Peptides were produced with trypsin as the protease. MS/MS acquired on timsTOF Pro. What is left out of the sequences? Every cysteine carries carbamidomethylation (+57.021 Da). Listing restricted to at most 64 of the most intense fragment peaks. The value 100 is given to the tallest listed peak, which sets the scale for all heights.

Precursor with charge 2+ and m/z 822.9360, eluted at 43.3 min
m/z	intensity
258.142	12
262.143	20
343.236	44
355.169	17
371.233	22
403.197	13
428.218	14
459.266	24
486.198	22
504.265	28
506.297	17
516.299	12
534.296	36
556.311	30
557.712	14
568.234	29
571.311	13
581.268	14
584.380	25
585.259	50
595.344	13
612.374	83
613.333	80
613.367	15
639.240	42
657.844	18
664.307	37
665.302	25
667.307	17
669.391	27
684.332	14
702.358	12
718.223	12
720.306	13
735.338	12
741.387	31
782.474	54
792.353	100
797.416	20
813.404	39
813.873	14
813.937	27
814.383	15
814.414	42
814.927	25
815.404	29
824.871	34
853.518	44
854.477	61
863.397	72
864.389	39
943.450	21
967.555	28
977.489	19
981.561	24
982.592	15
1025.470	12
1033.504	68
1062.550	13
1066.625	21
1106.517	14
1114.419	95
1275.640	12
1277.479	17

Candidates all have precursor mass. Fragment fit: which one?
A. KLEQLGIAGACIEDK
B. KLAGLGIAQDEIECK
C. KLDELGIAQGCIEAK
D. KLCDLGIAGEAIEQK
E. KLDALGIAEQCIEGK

(A)
Matched b and y ion counts: 15 for A, 3 for B, 2 for C, 1 for D and 3 for E.

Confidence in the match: 0.99
Peak labels:
y2 262.143
y4 504.265
y5 664.307
y6 735.338
y7 792.353
y8 863.397
y10 1033.504
y13²⁺ 702.358
b3 371.233
b5 612.374
b6 669.391
b7 782.474
b8 853.518
b10 981.561
b11²⁺ 571.311
b5-NH3 595.344
a3 343.236
a5 584.380
precursor-H2O²⁺ 813.937
precursor-NH3²⁺ 814.414
internal EQLG 428.218